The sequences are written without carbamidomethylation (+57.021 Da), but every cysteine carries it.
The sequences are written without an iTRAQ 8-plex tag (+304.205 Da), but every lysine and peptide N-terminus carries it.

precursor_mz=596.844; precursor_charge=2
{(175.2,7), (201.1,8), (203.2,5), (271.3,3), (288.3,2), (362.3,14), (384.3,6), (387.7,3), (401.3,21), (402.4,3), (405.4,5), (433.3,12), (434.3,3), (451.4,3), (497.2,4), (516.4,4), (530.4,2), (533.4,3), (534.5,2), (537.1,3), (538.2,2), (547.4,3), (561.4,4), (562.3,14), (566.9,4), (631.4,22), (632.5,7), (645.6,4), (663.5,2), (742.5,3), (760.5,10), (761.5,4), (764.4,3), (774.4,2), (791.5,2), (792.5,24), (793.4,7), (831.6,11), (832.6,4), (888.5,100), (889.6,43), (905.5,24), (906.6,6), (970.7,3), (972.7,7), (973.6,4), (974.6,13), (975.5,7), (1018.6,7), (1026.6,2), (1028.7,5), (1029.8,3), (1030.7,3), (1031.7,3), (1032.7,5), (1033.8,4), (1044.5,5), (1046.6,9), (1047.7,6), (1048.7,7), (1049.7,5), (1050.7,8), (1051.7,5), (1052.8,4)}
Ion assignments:
ion	m/z
y1	175.2
y2	288.3
y3	401.3
y4	530.4
y5	631.4
y6	760.5
y7	831.6
b1	362.3
b2	433.3
b3	562.3
b4	663.5
b5	792.5
b6	905.5
b7	1018.6
y2-NH3	271.3
y3-NH3	384.3
y6-H2O	742.5
b5-H2O	774.4
b6-NH3	888.5
a2	405.4
a5	764.4
y3 13C	402.4
b2 13C	434.3
y5 13C	632.5
y6 13C	761.5
b5 13C	793.4
y7 13C	832.6
b6-NH3 13C	889.6
b6 13C	906.6
Top hit: GAETELIR [very high]
PTMs: only the fixed ones; Theoretical neutral mass: 1191.6766 Da; Bond coverage: 7 of 7; Order taken from the database: none

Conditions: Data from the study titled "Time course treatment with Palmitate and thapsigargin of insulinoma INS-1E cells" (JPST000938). Material from Rattus rattus was analysed. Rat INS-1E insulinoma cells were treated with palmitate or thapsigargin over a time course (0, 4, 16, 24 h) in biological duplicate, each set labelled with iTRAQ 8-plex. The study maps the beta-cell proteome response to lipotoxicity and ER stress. Sample details: material: INS-1E insulinoma cells; strain: INS-1E. The proteins underwent trypsin digestion. Fragmentation: CID; instrument: LTQ Orbitrap Velos. Fragment m/z values are accurate only to about 0.5.